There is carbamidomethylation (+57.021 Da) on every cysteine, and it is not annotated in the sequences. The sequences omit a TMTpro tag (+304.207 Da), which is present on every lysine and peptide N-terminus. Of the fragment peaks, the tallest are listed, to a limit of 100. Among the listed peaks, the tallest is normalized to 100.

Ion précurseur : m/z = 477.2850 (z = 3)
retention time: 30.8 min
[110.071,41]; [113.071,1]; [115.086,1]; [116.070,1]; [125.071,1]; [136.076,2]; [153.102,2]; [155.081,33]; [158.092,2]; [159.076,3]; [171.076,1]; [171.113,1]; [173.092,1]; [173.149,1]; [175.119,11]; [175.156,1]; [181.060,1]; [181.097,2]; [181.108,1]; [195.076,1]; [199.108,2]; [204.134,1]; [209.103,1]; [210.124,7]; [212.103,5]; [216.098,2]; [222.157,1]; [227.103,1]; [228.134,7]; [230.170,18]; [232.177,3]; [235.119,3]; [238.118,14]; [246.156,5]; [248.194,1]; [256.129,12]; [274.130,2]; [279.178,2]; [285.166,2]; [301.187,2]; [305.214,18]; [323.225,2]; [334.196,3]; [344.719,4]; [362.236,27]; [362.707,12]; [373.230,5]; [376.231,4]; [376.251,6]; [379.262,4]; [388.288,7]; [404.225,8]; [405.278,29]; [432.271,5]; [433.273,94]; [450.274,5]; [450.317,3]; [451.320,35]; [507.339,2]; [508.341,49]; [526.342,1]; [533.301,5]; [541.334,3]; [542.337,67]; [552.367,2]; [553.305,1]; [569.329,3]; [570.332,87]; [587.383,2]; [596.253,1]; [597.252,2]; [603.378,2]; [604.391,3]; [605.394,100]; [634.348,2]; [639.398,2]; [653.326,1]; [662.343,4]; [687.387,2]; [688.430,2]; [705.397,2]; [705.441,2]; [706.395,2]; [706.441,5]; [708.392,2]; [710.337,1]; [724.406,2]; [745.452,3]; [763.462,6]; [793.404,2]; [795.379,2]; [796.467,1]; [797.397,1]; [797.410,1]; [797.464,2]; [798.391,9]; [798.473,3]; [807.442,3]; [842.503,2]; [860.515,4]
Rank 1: GAHPGTPGK
Confidence in the match: 0.99
Molecular formula: C51[13C]14H106N14[15N]4O17 | Calculated mass: 1428.8334 Da | Precursor error: -0.2 ppm | Matched intensity: 78% | Bond coverage: 8 of 8 | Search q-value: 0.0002 | Order taken from the database: none
Ion assignments: y1 451.320, y2 508.341, y3 605.394, y4 706.441, y5 763.462, y6 860.515, b1 362.236, b2 433.273, b3 570.332, b4^2 334.196, b5 724.406, b5^2 362.707, y3-18 587.383, y4-18 688.430, y4-18^2 344.719, y5-18 745.452, y5-18^2 373.230, y6-18 842.503, b5-18 706.395, b6-18 807.442, b6-18^2 404.225, a2 405.278, a3 542.337, internal-PG 155.081, internal-GT 159.076, internal-TP-28 171.113, internal-TP-18 181.097, internal-AH-28 181.108, internal-TP 199.108, internal-AH 209.103, internal-HP 235.119, internal-PGT-18 238.118, internal-PGT 256.129, immonium H 110.071, intact tag 305.214

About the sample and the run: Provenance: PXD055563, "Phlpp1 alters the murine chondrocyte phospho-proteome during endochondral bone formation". The biological source of the sample is Mus musculus. Conditions of this sample: material: chondrocytes; extract: total protein (unenriched); fraction: 07. Cleaved with trypsin. Instrument for these spectra: Orbitrap Fusion Lumos.